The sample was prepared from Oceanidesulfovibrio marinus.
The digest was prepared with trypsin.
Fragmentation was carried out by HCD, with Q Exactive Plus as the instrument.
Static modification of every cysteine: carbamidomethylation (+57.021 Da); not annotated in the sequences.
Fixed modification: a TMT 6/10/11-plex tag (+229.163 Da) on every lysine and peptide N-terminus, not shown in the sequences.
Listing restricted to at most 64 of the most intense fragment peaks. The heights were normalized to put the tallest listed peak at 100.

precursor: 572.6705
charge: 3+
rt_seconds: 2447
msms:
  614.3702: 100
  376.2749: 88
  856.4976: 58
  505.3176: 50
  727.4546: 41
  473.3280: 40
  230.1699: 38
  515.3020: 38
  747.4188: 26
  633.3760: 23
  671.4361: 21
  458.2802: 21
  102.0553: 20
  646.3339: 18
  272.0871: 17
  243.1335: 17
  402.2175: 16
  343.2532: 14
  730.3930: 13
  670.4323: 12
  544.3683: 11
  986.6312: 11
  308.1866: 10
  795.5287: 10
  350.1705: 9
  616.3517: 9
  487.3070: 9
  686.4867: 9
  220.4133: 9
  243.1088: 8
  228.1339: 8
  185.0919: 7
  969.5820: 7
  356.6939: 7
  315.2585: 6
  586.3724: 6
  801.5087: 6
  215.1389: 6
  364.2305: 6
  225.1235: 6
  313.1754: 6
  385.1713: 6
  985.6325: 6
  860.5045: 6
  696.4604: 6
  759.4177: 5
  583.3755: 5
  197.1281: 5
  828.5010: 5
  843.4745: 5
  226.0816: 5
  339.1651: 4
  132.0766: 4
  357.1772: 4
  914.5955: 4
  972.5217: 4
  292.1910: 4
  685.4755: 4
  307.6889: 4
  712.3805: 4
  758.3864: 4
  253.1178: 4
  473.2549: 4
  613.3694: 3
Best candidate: GDIVIELNQEK
Probability correct: 99%
Modified residues: only the fixed ones
Backbone bonds with an ion: 9 of 10
Protein match: Peptidyl-prolyl cis-trans isomerase (DQK91_13700, A0A6P1ZFC3)
Protein's organism: Oceanidesulfovibrio marinus
Annotated peaks: 376.2749 y1, 505.3176 y2, 633.3760 y3, 747.4188 y4, 860.5045 y5, 402.2175 b2, 515.3020 b3, 614.3702 b4, 727.4546 b5, 856.4976 b6, 969.5820 b7, 616.3517 y3-17, 308.1866 y3-18^2, 730.3930 y4-17, 843.4745 y5-17, 972.5217 y6-17, 487.3070 a3, 586.3724 a4, 828.5010 a6, 215.1389 int. IE-28, 225.1235 int. IE-18, 228.1339 int. LN, 243.1088 int. NQ, 243.1335 int. IE, 339.1651 int. ELN-18, 357.1772 int. ELN, 102.0553 imm E, 230.1699 cleaved tag